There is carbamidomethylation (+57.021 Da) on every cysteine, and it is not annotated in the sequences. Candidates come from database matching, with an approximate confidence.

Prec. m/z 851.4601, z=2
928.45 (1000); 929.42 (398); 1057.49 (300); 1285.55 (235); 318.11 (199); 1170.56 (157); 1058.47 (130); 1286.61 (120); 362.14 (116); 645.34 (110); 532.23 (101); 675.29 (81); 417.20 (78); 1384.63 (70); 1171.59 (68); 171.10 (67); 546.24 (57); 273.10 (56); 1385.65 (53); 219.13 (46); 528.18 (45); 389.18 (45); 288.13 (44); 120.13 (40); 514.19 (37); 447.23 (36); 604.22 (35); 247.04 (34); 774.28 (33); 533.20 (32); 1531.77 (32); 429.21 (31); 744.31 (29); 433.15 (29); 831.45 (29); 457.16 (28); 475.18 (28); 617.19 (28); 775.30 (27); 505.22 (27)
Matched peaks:
y2: 288.13
y7: 831.45
y8: 928.45
y9: 1057.49
y12: 1384.63
y13: 1531.77
b2: 171.10
b3: 318.11
b6: 645.34
b7: 774.28
a4: 389.18
a6: 617.19
y4 or b5: 532.23
y10 or b11: 1170.56
y11 or b12: 1285.55
Imm-F: 120.13
y8 isotope: 929.42
y9 isotope: 1058.47
y12 isotope: 1385.65
ID: AVFVDLEPTVVDEIR 70%; else AVFVDLEPTVIDEVR 25%

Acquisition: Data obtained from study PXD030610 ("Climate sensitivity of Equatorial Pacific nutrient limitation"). Conditions of this sample: organism: marine plankton community; material: filtered near-surface seawater particles. Peptides were produced with trypsin as the protease. What were the spectra measured on? Orbitrap Fusion. MS2 resolution: low (0.5 m/z tolerance).